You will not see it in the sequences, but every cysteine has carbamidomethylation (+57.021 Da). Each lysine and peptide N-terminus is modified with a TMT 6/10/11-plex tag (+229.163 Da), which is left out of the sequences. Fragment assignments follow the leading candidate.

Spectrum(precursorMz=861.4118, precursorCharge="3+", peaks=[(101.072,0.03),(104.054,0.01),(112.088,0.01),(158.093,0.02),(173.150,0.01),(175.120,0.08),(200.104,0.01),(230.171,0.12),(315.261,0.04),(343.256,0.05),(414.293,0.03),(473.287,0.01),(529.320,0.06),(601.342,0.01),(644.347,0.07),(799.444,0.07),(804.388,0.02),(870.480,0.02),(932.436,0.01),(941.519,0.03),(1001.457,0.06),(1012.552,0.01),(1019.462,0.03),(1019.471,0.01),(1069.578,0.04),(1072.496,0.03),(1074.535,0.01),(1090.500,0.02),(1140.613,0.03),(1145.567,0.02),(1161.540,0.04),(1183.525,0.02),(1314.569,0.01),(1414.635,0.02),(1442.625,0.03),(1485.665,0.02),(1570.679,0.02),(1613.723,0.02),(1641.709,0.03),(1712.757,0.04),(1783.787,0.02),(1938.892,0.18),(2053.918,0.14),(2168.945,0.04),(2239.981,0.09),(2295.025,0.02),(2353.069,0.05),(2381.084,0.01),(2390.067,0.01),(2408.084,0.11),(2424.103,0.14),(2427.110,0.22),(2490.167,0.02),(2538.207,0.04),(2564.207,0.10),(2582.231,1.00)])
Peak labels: no assignments
Peptide: none found
Neutral mass: 2581.214 Da

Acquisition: Sample origin: Cupriavidus necator H16. Cleaved with trypsin. Spectra from Q Exactive. Note that fragments of known charge are reported as if singly charged.